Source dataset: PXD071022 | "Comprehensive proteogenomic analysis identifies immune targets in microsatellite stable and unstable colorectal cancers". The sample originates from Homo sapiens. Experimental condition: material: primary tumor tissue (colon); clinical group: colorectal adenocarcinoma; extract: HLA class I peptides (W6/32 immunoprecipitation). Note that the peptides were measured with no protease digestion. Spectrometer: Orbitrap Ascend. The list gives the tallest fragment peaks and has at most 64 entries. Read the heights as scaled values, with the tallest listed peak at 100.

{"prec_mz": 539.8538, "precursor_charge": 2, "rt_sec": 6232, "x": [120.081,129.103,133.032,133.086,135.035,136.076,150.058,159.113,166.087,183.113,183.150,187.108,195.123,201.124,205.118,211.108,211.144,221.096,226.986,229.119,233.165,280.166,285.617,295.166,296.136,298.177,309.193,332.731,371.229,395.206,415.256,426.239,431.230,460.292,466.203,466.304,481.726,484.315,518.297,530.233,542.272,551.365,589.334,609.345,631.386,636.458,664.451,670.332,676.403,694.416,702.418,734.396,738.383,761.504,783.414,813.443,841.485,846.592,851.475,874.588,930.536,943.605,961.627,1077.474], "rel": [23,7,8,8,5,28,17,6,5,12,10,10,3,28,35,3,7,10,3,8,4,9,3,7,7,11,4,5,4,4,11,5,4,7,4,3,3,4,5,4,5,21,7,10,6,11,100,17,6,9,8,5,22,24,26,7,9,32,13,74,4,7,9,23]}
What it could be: {"RPIAILPISV": "99%"}
Elemental formula: C51H91N13O12
Calculated monoisotopic mass: 1077.6910 Da
Precursor mass error: +1.9 ppm
Matched intensity: 45%
Bond coverage: 5 of 9
Protein: DnaJ homolog subfamily C member 22 (DNAJC22, Q8N4W6)
Neutral mass: 1077.693 Da
Fragment matches:
205.118	y2 +SV
415.256	y4 +PI
551.365	b5
664.451	b6 +L
332.731	b6++
761.504	b7 +P
874.588	b8 +I
961.627	b9 +S
187.108	y2-H2O
943.605	b9-H2O
636.458	a6
846.592	a8
280.166	internal PIS-H2O
298.177	internal PIS
Looks chimeric with: EVIEKLFAM, charge 2, m/z 540.29; its peaks: y1 150.058, y2 221.096, b2 229.119, y5 609.345, y6 738.383, y7 851.475, b8 930.536